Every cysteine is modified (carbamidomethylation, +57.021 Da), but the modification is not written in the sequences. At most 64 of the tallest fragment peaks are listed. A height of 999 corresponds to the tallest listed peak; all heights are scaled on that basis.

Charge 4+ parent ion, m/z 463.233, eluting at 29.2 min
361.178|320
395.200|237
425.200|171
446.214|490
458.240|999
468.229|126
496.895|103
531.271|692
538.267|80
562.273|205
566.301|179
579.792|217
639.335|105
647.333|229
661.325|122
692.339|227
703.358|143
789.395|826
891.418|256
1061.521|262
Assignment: GLGMHVITHDPYAPADR
Reliability: probable, 90%
Mods: none | Formula: C81H124N24O24S | Calculated monoisotopic mass: 1848.8941 Da | Intensity explained: 63% | Residues the ladder does not order: G1-D10, P14-R17
Peak identities:
361.178|320 n/a
395.200|237 y7 2+
425.200|171 int GMHV
446.214|490 n/a
458.240|999 y4
468.229|126 n/a
496.895|103 n/a
531.271|692 b10 2+
538.267|80 n/a
562.273|205 n/a
566.301|179 n/a
579.792|217 b11 2+
639.335|105 n/a
647.333|229 n/a
661.325|122 b12 2+
692.339|227 y6
703.358|143 n/a
789.395|826 y7
891.418|256 n/a
1061.521|262 b10

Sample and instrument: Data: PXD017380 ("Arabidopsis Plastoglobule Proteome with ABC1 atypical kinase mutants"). This sample is of Arabidopsis thaliana origin. Sample details: strain: Col-0; time: 2.5 weeks growth; medium: soil, 16 hour photoperiod. Peptides were produced with trypsin as the protease. Instrument for these spectra: Q Exactive.